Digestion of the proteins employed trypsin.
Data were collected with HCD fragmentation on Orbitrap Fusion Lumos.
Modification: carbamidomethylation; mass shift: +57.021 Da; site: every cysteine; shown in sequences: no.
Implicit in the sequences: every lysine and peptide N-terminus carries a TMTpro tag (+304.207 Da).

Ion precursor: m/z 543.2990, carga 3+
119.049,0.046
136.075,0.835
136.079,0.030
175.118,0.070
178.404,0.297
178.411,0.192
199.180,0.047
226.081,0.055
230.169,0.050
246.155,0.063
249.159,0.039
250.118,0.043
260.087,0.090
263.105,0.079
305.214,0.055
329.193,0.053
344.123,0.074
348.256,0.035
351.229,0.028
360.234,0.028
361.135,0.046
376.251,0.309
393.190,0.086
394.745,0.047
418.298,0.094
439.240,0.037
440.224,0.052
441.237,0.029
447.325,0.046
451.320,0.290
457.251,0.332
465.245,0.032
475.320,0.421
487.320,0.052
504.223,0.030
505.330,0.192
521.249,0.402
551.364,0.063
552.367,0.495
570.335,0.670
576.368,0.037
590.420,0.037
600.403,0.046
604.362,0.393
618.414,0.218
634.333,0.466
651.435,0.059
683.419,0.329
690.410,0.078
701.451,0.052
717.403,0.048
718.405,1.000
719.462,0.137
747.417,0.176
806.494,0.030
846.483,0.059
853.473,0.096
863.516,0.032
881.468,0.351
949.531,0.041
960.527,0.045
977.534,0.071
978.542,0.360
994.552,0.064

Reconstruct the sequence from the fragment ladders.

Neutral mass 1626.875 Da (precursor m/z 543.2990, 3+).

The y ions, taken from the C-terminus, build up from water plus a proton (19.018):
y1 175.118: +156.100 = R
y2 246.155: +71.037 = A
y3 393.190: +147.035 = M(+15.99)
y4 521.249: +128.059 = Q
y5 634.333: +113.084 = L/I
y6 747.417: +113.084 = L/I
Delta mass, final y ion to intact peptide (MH+): 880.47 = an open gap

b series read N-terminus first; origin at a proton (1.007):
b1 376.251: +375.244 = A with the terminal +304.21
b2 475.320: +99.069 = V
b3 604.362: +129.042 = E
b4 718.405: +114.043 = N
b5 881.468: +163.063 = Y
b6 994.552: +113.084 = L/I

Calculated mass 1626.872 Da; matched peptide AVENYLIQM(ox)AR. The ladders do not distinguish L from I.

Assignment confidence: 0.99
Marked peaks: imm. Y = 136.075, y1 = 175.118, y2 = 246.155, tag ion = 305.214, y3-CH4SO = 329.193, a1 = 348.256, b1 = 376.251, y3 = 393.190, a2 = 447.325, y4-CH4SO = 457.251, b2 = 475.320, y4-NH3 = 504.223, y4 = 521.249, y5-CH4SO = 570.335, a3 = 576.368, b3 = 604.362, y5 = 634.333, y6-CH4SO = 683.419, a4 = 690.410, b4 = 718.405, y6 = 747.417, y7-CH4SO = 846.483, a5 = 853.473, b5 = 881.468, y8-CH4SO = 960.527, b6-NH3 = 977.534, b6 = 994.552